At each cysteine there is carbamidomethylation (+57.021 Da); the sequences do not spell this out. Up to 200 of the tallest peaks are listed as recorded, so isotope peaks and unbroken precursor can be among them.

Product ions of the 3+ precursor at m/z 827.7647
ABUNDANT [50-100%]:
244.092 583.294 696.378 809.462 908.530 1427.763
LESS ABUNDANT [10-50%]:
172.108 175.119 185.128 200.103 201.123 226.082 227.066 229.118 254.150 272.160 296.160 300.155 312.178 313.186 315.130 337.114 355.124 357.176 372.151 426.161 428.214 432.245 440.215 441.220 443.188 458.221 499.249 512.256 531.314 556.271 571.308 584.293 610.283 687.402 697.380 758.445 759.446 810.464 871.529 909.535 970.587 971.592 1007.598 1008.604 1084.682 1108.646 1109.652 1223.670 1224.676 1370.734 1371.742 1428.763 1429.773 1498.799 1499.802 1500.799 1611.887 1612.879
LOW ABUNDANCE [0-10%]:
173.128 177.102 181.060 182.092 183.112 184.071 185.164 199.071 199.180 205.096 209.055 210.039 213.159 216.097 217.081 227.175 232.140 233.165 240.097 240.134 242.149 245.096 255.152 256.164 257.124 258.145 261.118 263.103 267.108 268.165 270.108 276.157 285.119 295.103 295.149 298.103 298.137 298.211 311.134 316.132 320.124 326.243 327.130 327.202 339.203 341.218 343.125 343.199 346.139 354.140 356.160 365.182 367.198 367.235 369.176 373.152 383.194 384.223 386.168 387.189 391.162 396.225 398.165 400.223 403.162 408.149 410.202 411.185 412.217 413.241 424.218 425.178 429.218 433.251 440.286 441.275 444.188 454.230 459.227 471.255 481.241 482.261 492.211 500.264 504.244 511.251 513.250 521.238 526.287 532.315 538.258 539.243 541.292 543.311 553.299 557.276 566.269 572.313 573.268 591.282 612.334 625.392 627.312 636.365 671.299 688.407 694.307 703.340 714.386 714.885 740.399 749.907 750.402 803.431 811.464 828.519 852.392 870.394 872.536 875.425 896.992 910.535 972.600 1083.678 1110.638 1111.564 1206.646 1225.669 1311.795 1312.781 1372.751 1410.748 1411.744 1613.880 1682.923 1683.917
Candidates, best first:
1. DQQALDQALAGFDTVVLLAAEHR, high, 99%
Mods: none
Formula: C108H173N31O36
Matched intensity: 70%
Bond coverage: 21 of 22
Species: Escherichia coli
Observed mass: 2480.272 Da
Peaks accounted for:
ion	m/z
b2	244.092
y8	908.530
y5	583.294
y13	1427.763
y7	809.462
y6	696.378
y14	1498.799
y2	312.178
b3	372.151
b4	443.188
int(DQA)	315.130
y13 iso1	1428.763
y14 iso1	1499.802
y11	1223.670
y10	1108.646
y8 iso1	909.535
y4	512.256
int(QALD)	428.214
y1	175.119
b2-17	227.066
int(QA)	200.103
y11 iso1	1224.676
y7 iso1	810.464
y9	1007.598
int(ALD)	300.155
int(QAL)	313.186
b3-17	355.124
b2-18	226.082
b4-17	426.161
y10 iso1	1109.652
int(AL)	185.128
y12	1370.734
y13 iso2	1429.773
y15	1611.887
y14 iso2	1500.799
y3	441.220
y6 iso1	697.380
y5 iso1	584.293
y12 iso1	1371.742
y9 iso1	1008.604
b5	556.271
y15 iso1	1612.879
int(LD)	229.118
int(TV)	201.123
int(QA-28)	172.108
int(LDQ)	357.176
b5-17	539.243
b2 iso1	245.096
int(AGFD)	391.162
y8 iso2	910.535
int(GF-28)	177.102
b5-18	538.258
b3 iso1	373.152
int(LL-28)	199.180
b4 iso1	444.188
int(GFD)	320.124
y16	1682.923
y11^2	612.334
a2	216.097
int(ALA)	256.164
int(LAG)	242.149
b3-18	354.140
b8	870.394
int(QALA)	384.223
int(VL)	213.159
int(TV-28)	173.128
y15 iso2	1613.880
int(QALD) iso1	429.218
int(LL)	227.175
b4-18	425.178
y11 iso2	1225.669
int(QQ)	257.124
int(DT)	217.081
y2-17	295.149
y13-17 iso1	1411.744
y13-17	1410.748
int(VLL)	326.243
y17-18^2	896.992
y14^2	749.907
int(DT-18)	199.071
y13^2	714.386
int(FD)	263.103
b6	671.299
int(VL-28)	185.164
y14^2 iso1	750.402
y5-17	566.269
y7-18^2	396.225
int(DQA) iso1	316.132
int(EH)	267.108
int(TV-18)	183.112
y11-17	1206.646
y12 iso2	1372.751
y7 iso2	811.464
int(GF)	205.096
y13^2 iso1	714.885
y16 iso1	1683.917
b5 iso1	557.276
int(LLA)	298.211
Probably co-isolated: ASLADIIVLAGVVGVEK (2+, m/z 827.49): b3 272.160, y2 276.157, b4 343.199, y4 432.245, b5 458.221, y5 531.314, b6 571.308, y7 687.402, y8 758.445, y9 871.529, y10 970.587, y11 1083.678, y13 1311.795

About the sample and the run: Sample origin: Escherichia coli. Enzymatic digestion was performed using trypsin. MS2 spectra: HCD, acquired on Q Exactive.